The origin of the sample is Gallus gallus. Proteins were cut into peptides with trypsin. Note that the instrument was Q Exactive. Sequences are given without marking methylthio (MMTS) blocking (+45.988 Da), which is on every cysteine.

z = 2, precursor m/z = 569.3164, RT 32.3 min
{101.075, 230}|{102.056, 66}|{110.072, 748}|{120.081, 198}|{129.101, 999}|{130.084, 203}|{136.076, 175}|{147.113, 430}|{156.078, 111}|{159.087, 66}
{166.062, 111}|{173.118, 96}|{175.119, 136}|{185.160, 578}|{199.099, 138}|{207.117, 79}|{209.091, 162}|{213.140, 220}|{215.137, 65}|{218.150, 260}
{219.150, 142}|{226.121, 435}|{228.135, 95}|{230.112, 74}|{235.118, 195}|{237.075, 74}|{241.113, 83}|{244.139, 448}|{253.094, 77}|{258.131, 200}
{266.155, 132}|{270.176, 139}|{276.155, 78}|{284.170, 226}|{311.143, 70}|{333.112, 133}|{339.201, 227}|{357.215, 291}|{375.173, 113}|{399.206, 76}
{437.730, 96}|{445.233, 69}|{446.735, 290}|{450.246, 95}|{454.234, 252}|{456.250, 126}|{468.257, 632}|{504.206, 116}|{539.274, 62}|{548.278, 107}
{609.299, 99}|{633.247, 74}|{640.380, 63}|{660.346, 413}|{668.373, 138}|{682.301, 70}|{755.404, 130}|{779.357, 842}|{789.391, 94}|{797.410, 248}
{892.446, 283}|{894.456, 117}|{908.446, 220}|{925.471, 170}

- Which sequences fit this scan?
  LVQESIPSHK, 0.99

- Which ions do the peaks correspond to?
  102.056,Imm-E
110.072,Imm-H
129.101,y1-H2O
130.084,y1-NH3
147.113,y1
284.170,y2
399.206,y7(2+)
450.246,y4-H2O
454.234,y8-H2O(2+)
468.257,y4
539.274,b5-H2O
668.373,y6
797.410,y7
908.446,y8-NH3
925.471,y8

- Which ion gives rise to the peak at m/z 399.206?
  The ion observed at m/z 399.206 is y7(2+). It represents the last 7 residues (ESIPSHK), charge 2+.

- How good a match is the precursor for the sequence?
  Theoretical m/z 569.3168; mass error -0.6 ppm.

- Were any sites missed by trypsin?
  None were missed.